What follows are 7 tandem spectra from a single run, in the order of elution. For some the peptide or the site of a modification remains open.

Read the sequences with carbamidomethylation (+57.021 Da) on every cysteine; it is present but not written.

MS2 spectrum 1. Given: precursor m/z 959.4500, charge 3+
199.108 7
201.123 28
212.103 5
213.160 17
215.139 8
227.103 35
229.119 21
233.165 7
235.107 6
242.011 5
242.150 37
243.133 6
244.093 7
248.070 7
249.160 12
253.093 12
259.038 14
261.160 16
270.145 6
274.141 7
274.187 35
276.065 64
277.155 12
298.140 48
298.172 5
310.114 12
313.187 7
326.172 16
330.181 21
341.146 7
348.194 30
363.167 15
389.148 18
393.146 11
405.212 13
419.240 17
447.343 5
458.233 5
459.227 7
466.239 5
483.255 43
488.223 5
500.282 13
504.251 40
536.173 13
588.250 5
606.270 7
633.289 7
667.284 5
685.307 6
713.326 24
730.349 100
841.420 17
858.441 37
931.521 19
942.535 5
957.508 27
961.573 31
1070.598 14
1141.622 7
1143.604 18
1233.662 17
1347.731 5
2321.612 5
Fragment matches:
m/z 248.070: a2
m/z 276.065: b2
m/z 310.114: int(DGH)
m/z 313.187: int(LQA)
m/z 341.146: int(PEN)
m/z 389.148: b3
m/z 504.251: y4
m/z 588.250: b5
m/z 633.289: y5
m/z 713.326: y6-NH3
m/z 730.349: y6
m/z 841.420: y7-NH3
m/z 858.441: y7
m/z 957.508: y8
m/z 1070.598: y9
m/z 1233.662: y10
Assignment: DCLQALEDGHDTSSIYLVKPENTNR with an M+1 precursor
Reliability: 70%
Alternatives: DCLQ[+0.9840]ALEDGHDTSSIYLVKPENTNR (confidence 20%)
A deamidated peptide is hard to tell from a heavier isotope of the unmodified one.
Neutral mass: 2875.328 Da (M+1 peak)

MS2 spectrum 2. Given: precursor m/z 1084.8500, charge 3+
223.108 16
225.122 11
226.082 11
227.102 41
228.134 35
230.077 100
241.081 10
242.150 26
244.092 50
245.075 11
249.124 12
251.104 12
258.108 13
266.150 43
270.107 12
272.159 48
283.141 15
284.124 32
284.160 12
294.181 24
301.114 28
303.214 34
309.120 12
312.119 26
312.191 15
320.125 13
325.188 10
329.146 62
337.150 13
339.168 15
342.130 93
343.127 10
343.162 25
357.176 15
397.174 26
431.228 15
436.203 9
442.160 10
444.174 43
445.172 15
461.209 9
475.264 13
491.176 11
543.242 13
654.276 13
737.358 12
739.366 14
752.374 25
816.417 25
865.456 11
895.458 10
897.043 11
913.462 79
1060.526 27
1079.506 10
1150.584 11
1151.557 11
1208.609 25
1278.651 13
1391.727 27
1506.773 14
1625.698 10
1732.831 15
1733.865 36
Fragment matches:
m/z 230.077: b2
m/z 242.150: int(IAG)
m/z 303.214: y2
m/z 312.119: b3-NH3
m/z 329.146: b3
m/z 342.130: int(PED)
m/z 343.162: int(DVQ)
m/z 357.176: int(QID)
m/z 444.174: b4
m/z 475.264: y4
m/z 543.242: b5
m/z 654.276: b6-NH3
m/z 752.374: y6
m/z 865.456: y7
m/z 1150.584: y10
m/z 1278.651: y12
m/z 1391.727: y13
m/z 1506.773: y14
m/z 1732.831: y16
Assignment: NDVDVQIDQESYLPEDIAGGVEIYNGDRK with an M+1 precursor
Reliability: 90%
Alternatives: n/a
Neutral mass: 3251.528 Da (M+1 peak)
Order taken from the database: N1-D2, Q6-L13, P14-E15, A18-G19, G20-E22, Y24-N25, G26-D27, R28-K29

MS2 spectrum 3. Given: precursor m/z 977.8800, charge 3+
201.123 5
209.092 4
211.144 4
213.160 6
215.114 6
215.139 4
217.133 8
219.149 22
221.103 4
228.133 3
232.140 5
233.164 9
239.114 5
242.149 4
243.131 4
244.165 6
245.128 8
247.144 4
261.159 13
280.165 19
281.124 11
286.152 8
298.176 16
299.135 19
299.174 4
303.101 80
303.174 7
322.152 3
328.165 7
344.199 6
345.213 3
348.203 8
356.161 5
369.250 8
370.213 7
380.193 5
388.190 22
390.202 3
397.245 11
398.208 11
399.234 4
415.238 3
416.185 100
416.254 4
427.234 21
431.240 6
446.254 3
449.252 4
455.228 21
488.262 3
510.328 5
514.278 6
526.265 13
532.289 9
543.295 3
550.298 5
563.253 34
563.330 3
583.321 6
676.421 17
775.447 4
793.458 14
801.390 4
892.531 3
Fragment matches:
m/z 209.092: b2-H2O
m/z 244.165: y2
m/z 345.213: y3
m/z 356.161: b3-H2O
m/z 455.228: b4-H2O
m/z 526.265: b5-H2O
m/z 583.321: y5
m/z 775.447: y7-H2O
m/z 793.458: y7
m/z 801.390: b7-H2O
m/z 892.531: y8
Assignment: EPFVAQFSLPSN[+0.9840]VLPSLVLVPLHTTPK
Reliability: 50%
Alternatives: EPFVAQFSLPSNVLPSLVLVPLHTTPK with an M+1 precursor (confidence 5%)
A deamidated peptide is hard to tell from a heavier isotope of the unmodified one.
Neutral mass: 2930.618 Da

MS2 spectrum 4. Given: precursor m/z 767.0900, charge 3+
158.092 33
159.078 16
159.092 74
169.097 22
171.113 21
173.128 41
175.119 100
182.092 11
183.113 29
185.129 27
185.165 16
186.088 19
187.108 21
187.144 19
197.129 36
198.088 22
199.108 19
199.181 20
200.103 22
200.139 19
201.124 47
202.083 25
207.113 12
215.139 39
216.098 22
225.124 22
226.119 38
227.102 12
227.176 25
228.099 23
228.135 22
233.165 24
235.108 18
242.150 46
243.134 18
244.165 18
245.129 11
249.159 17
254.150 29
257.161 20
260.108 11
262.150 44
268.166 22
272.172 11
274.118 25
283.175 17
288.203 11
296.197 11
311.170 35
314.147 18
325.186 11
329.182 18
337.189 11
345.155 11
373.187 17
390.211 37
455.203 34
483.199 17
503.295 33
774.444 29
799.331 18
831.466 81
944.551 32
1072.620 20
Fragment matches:
m/z 158.092: y1-NH3
m/z 159.092: immonium W
m/z 175.119: y1
m/z 182.092: b2-H2O
m/z 198.088: int(GGT-H2O)
m/z 200.103: b2
m/z 216.098: int(GGT)
m/z 228.135: int(LGG)
m/z 314.147: b3
m/z 329.182: int(LGGT)
m/z 373.187: y4-NH3
m/z 390.211: y4
m/z 483.199: b4-NH3
m/z 503.295: y5
m/z 774.444: y8
m/z 831.466: y9
m/z 944.551: y10
m/z 1072.620: y11
Assignment: QANWLSVSNIIQLGGTIIGSAR with an M+1 precursor
Reliability: 85%
Alternatives: n/a
Neutral mass: 2298.248 Da (M+1 peak)
Order taken from the database: Q1-A2, W4-I11, G15-I17, G19-A21

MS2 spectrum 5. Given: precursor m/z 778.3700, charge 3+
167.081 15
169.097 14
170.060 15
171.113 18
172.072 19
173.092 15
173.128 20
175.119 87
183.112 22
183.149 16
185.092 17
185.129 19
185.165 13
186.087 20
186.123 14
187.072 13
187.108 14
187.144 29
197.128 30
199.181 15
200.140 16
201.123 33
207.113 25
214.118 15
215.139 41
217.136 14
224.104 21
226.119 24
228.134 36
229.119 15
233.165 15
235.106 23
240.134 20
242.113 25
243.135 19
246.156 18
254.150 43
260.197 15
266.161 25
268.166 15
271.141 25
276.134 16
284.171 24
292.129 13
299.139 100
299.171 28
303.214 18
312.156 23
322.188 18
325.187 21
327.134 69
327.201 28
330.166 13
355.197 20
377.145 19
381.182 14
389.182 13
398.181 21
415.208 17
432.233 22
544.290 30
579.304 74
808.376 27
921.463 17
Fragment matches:
m/z 175.119: y1
m/z 246.156: y2
m/z 271.141: int(VGN)
m/z 299.139: a2
m/z 327.134: b2
m/z 377.145: int(NDF)
m/z 415.208: y3-NH3
m/z 432.233: y3
m/z 579.304: y4
m/z 808.376: y6
m/z 921.463: y7
Assignment: YYVVGNVN[+0.9840]LEEMLNDFWAR
Reliability: 55%
Alternatives: YYVVGN[+0.9840]VNLEEMLNDFWAR (confidence 30%)
The doubt is over which residue is modified.
Neutral mass: 2332.088 Da

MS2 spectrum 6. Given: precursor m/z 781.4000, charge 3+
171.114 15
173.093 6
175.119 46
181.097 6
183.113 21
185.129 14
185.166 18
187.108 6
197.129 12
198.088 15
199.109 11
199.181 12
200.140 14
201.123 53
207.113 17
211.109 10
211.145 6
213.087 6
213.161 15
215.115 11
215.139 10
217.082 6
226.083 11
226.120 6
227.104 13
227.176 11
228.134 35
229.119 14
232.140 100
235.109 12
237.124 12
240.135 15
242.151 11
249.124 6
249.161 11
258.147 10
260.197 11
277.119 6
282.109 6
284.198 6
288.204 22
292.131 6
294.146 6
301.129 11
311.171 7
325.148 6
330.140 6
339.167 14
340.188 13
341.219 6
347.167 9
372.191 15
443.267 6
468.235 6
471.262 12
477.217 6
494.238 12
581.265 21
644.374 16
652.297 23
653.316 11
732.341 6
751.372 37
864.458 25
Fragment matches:
m/z 175.119: y1
m/z 200.140: a2
m/z 211.109: b2-NH3
m/z 215.115: y2-NH3
m/z 228.134: b2
m/z 232.140: y2
m/z 240.135: int(VAS-H2O)
m/z 258.147: int(VAS)
m/z 284.198: int(IVA)
m/z 330.140: y3-NH3
m/z 341.219: int(NII)
m/z 347.167: y3
m/z 494.238: y4
m/z 581.265: y5
m/z 732.341: b6-NH3
m/z 751.372: y7
m/z 864.458: y8
Assignment: LNWATYLASTENIIVASFDGR with an M+1 precursor
Reliability: 90%
Alternatives: n/a
Neutral mass: 2341.178 Da (M+1 peak)
Order taken from the database: L1-N2, W3-I13, V15-A16

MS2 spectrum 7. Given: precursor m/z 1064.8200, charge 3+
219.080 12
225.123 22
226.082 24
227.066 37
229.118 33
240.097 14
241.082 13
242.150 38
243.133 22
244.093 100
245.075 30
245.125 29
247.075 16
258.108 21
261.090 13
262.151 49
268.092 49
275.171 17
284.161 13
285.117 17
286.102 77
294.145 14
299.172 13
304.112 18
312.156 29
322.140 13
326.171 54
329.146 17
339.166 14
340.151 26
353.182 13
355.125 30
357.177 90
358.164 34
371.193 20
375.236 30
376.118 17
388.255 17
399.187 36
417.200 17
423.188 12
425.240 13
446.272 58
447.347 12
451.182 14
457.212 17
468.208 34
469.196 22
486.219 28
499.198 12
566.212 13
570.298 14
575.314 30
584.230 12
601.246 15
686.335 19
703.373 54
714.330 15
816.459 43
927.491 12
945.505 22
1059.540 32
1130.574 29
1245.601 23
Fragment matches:
m/z 229.118: b2
m/z 245.125: y2-NH3
m/z 262.151: y2
m/z 329.146: int(QEA)
m/z 339.166: b3-H2O
m/z 340.151: b3-NH3
m/z 353.182: int(QIE-H2O)
m/z 357.177: b3
m/z 371.193: int(QIE)
m/z 375.236: y3
m/z 376.118: int(EDM)
m/z 446.272: y4
m/z 486.219: int(DQIE)
m/z 575.314: y5
m/z 686.335: a6
m/z 703.373: y6
m/z 714.330: b6
m/z 816.459: y7
m/z 927.491: y8-H2O
m/z 945.505: y8
m/z 1059.540: y9
m/z 1130.574: y10
m/z 1245.601: y11
Assignment: IDQIEDLQDQLEDMMEDANEIQEALSR with an M+1 precursor
Reliability: 90%
Alternatives: n/a
Neutral mass: 3191.438 Da (M+1 peak)
Order taken from the database: I1-D2, I4-D6, L7-E16, S26-R27

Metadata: The biological material was derived from Homo sapiens. The sample: material: urinary exosomes. Digested with trypsin. Fragmentation type: HCD.